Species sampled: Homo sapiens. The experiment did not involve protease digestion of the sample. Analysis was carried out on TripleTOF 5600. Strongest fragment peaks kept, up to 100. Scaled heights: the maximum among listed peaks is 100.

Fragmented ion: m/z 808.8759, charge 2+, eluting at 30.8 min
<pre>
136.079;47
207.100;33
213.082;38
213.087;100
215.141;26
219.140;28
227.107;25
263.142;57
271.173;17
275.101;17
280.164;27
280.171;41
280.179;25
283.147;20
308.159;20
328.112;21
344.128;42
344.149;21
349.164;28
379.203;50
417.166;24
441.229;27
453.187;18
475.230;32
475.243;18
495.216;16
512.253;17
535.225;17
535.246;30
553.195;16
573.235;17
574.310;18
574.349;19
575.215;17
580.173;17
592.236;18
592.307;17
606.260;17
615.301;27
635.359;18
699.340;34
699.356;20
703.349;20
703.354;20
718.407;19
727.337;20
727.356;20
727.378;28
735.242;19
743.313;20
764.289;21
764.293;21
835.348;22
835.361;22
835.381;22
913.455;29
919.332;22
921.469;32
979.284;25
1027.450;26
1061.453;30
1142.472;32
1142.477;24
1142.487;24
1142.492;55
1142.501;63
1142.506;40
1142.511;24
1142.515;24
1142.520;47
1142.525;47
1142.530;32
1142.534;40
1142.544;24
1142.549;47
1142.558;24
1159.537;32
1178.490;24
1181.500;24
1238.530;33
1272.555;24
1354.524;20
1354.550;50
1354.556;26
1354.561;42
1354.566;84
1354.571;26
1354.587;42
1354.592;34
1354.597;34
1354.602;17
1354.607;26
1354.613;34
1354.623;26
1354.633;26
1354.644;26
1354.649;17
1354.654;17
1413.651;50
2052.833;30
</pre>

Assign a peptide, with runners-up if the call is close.
  [Gln->pyro-Glu]-QPVAGPGHWNDPDML [90%]

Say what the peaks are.
b11 (1142.501); y2 (263.142); b4 (379.203); b13 (1354.587); y11 (1238.530); y4 (475.230); b9 (913.455); a3 (280.164); b10 (1027.450); y10 (1181.500); b14²⁺ (743.313); b8 (727.356); b3 (308.159); a8 (699.356)

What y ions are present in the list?
y2, y4, y10 and y11.

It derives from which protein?
Alpha-N-acetylgalactosaminidase (NAGA, P17050), residues 240 to 254.

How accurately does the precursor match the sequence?
The theoretical m/z is 808.8617, which gives an error of +17.5 ppm.